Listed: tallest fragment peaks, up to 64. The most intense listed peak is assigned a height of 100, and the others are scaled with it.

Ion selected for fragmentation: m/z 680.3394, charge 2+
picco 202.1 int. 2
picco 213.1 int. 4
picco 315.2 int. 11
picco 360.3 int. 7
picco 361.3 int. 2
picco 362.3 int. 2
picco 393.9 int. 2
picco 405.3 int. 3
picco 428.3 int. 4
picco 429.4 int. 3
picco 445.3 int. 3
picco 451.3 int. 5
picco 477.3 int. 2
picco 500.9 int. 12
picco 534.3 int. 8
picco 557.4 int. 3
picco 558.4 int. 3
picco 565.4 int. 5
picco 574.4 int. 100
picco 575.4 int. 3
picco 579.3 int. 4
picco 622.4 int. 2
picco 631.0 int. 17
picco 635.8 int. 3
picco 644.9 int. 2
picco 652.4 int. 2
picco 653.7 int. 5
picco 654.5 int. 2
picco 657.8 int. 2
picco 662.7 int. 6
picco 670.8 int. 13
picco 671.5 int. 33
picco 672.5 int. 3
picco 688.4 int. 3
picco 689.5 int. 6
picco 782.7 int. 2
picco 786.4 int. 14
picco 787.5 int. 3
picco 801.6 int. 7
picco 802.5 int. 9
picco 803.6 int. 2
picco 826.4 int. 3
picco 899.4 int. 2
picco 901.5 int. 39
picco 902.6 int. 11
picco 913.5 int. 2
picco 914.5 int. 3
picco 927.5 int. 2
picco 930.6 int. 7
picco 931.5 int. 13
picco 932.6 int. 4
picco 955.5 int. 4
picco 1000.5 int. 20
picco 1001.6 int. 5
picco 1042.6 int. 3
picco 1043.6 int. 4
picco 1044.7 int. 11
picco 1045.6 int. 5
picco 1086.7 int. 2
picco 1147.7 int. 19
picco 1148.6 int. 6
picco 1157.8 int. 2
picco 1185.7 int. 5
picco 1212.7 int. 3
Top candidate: VLFVDDHEMVR
Estimated confidence: 99%
Modifications: none
Monoisotopic mass: 1358.6653 Da
Mass error: -0.8 ppm
Explained intensity: 60%
Bonds covered: 10 of 10
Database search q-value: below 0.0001
Protein match: Response regulator protein VraR (vraR, Q7A2Q1)
Precursor neutral mass: 1358.664 Da
Order taken from the database: none
Labelled peaks:
405.3  y(3)+
534.3  y(4)+
786.4  y(6)+
393.9  y(6)++
901.5  y(7)+
451.3  y(7)++
1000.5  y(8)+
500.9  y(8)++
1147.7  y(9)+
631.0  y(10)++
213.1  b(2)+
360.3  b(3)+
574.4  b(5)+
689.5  b(6)+
826.4  b(7)+
955.5  b(8)+
1086.7  b(9)+
1185.7  b(10)+
361.3  b(3)+ 13C
575.4  b(5)+ 13C
787.5  y(6)+ 13C
902.6  y(7)+ 13C
1001.6  y(8)+ 13C
1148.6  y(9)+ 13C

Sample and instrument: The sample material stems from Staphylococcus aureus subsp. aureus str. Newman. Conditions of this sample: strain: Newman; material: cells; medium: chemically defined medium without methionine; treatment: methionine addition after methionine deprivation; dose: 10 mM methionine; time: 240 min after methionine addition; method: Orbitrap Elite, label-free. Digestion was done with trypsin. Precursors were fragmented using CID. Fragment m/z values are accurate only to about 0.5.